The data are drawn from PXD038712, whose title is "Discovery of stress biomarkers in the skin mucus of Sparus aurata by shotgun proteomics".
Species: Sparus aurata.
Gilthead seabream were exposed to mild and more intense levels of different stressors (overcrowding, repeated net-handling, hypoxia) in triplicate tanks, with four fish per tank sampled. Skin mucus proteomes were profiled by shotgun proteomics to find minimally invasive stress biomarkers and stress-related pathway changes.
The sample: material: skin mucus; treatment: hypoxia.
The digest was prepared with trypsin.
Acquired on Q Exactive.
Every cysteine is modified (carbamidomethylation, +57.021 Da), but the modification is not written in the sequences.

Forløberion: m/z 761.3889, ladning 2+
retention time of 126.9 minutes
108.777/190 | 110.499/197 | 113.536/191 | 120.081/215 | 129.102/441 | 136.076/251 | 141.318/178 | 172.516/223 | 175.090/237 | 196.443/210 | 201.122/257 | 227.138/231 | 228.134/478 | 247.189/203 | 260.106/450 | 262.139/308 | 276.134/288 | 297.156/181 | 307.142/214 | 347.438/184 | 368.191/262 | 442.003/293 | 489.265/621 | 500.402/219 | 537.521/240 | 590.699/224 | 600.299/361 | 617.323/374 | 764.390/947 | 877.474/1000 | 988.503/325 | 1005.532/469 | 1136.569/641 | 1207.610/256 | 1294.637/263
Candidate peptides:
1. GGLSAMQLFQNLDK	99%
Elemental formula: C66H108N18O21S
Calculated mass: 1520.7657 Da
Precursor mass error: -1.6 ppm
Backbone bonds with an ion: 9 of 13
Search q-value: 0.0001
Protein match: Actin-related protein 2/3 complex subunit (zgc:86896, A0A671UDP1)
Organism: Sparus aurata
Ions assigned: 120.081 (imm. F), 129.102 (y1-H2O), 201.122 (int(LS)), 228.134 (b3), 260.106 (int(MQ)), 262.139 (y2), 276.134 (int(FQ)), 297.156 (b4-H2O), 368.191 (b5-H2O), 489.265 (y4), 600.299 (y5-NH3), 617.323 (y5), 764.390 (y6), 877.474 (y7), 988.503 (y8-NH3), 1005.532 (y8), 1136.569 (y9), 1207.610 (y10), 1294.637 (y11)